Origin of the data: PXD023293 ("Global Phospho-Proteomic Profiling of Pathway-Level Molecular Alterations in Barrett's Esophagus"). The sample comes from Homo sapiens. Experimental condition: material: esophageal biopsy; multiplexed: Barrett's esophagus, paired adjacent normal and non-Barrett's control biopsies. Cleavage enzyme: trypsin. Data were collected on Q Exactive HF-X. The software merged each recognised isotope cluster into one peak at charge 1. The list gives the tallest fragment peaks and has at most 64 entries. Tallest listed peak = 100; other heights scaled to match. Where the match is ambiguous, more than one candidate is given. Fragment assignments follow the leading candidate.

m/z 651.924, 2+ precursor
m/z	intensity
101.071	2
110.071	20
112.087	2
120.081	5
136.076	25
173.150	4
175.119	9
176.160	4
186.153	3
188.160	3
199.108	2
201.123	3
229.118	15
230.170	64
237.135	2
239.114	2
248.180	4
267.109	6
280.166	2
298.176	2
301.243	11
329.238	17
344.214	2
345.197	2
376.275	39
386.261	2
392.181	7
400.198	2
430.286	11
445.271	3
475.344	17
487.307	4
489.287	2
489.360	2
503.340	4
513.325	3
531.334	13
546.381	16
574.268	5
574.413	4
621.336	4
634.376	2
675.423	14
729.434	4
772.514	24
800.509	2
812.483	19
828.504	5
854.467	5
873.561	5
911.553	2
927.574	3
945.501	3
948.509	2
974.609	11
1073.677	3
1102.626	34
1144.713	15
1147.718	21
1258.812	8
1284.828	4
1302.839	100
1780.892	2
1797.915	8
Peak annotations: y1 = 376.275, y2 = 475.344, y3 = 574.413, y5 = 772.514, y6 = 873.561, y7 = 974.609, b1 = 329.238, b2 = 430.286, b3 = 531.334, b5 = 729.434, b6 = 828.504, b7 = 927.574, b3-H2O = 513.325, a1 = 301.243, a3 = 503.340, a6 = 800.509, parent = 1302.839, int PTV-H2O = 280.166, int PTV = 298.176, tag ion = 230.170
First choice: [TMT6plex]-VTTPTVVK[TMT6plex], probability 0.99
Modified residues: a TMT 6/10/11-plex tag on the N-terminus and a TMT 6/10/11-plex tag on K8; Formula: C54[13C]8H109N11[15N]2O16; Theoretical neutral mass: 1301.8324 Da; Intensity explained: 53%; From protein: Paired box protein Pax-9 (PAX9, P55771); Location: 78-85; Residues whose order the peaks leave open: P4-T5